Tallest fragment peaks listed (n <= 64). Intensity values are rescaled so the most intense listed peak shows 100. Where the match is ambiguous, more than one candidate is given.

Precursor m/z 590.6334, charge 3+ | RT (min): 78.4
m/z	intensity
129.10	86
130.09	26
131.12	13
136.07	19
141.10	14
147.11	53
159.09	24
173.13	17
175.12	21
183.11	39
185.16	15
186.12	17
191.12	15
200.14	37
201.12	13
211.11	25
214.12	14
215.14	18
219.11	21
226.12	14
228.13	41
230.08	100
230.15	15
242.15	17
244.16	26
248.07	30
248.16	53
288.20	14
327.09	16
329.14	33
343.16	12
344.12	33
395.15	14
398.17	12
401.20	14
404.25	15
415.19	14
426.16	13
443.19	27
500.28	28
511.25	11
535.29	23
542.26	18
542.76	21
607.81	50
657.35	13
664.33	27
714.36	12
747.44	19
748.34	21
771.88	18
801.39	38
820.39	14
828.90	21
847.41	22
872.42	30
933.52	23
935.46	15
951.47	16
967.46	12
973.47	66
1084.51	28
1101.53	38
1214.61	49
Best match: INDNVLQTAHEMGVTK [near certain]
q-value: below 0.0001 | Order not fixed by the main ion series: G13-V14
Annotated peaks:
129.10	86	y1-H2O
130.09	26	y1-NH3
131.12	13	n/a
136.07	19	n/a
141.10	14	n/a
147.11	53	y1
159.09	24	n/a
173.13	17	int VT-CO
175.12	21	n/a
183.11	39	int VT-H2O
185.16	15	n/a
186.12	17	int NV-CO
191.12	15	n/a
200.14	37	a2
201.12	13	int VT
211.11	25	b2-NH3
214.12	14	int NV
215.14	18	n/a
219.11	21	n/a
226.12	14	n/a
228.13	41	b2
230.08	100	int ND
230.15	15	y2-H2O
242.15	17	int LQ
244.16	26	n/a
248.07	30	n/a
248.16	53	y2
288.20	14	n/a
327.09	16	n/a
329.14	33	int DNV
343.16	12	b3
344.12	33	int NDN
395.15	14	n/a
398.17	12	n/a
401.20	14	y7(2+)
404.25	15	y4
415.19	14	n/a
426.16	13	n/a
443.19	27	int NDNV
500.28	28	n/a
511.25	11	n/a
535.29	23	y5
542.26	18	y10-H2O(2+)
542.76	21	y10-NH3(2+)
607.81	50	y11(2+)
657.35	13	y12(2+)
664.33	27	y6
714.36	12	y13(2+)
747.44	19	n/a
748.34	21	n/a
771.88	18	y14(2+)
801.39	38	y7
820.39	14	y15-NH3(2+)
828.90	21	y15(2+)
847.41	22	n/a
872.42	30	y8
933.52	23	n/a
935.46	15	n/a
951.47	16	n/a
967.46	12	n/a
973.47	66	y9
1084.51	28	y10-NH3
1101.53	38	y10
1214.61	49	y11

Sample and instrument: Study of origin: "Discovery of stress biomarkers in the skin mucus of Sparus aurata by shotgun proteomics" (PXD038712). Species: Sparus aurata. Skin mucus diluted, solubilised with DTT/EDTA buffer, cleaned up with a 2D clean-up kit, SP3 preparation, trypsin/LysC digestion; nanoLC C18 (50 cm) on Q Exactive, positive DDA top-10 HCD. The sample: material: skin mucus; treatment: repeated net-handling. Digestion of the proteins employed trypsin. MS instrument: Q Exactive.